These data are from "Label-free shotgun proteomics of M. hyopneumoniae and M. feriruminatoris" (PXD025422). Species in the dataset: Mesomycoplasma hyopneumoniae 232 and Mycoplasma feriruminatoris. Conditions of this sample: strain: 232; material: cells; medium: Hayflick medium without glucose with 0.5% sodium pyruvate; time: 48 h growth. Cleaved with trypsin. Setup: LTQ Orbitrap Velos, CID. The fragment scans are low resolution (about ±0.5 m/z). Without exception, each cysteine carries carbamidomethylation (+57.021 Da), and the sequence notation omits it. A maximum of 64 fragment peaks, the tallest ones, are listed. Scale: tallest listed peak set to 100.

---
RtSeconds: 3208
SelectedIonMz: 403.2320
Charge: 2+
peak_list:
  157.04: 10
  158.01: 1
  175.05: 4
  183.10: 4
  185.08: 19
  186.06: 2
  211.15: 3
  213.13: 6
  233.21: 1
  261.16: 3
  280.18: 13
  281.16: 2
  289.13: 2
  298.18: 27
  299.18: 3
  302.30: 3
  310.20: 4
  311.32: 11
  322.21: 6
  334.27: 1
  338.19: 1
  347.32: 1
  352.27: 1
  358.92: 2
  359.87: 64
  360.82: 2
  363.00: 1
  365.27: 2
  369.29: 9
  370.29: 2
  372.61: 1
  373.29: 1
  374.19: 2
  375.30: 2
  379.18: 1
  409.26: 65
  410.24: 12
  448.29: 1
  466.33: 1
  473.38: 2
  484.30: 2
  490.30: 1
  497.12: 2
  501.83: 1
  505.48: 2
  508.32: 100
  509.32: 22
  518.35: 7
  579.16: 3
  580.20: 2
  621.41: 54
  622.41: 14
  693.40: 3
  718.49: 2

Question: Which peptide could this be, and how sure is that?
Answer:
#1 SPIVSFR [99%]

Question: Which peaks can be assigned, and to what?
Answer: y4 508.32, y3 409.26, y6++ 359.87, y5 621.41, b3 298.18, y4 M+1 509.32, b2 185.08, y5 M+1 622.41, b3-H2O 280.18, y3 M+1 410.24, y5++ 311.32, a2 or y1-H2O 157.04, a4 369.29, y2 322.21, y1 175.05, b5 484.30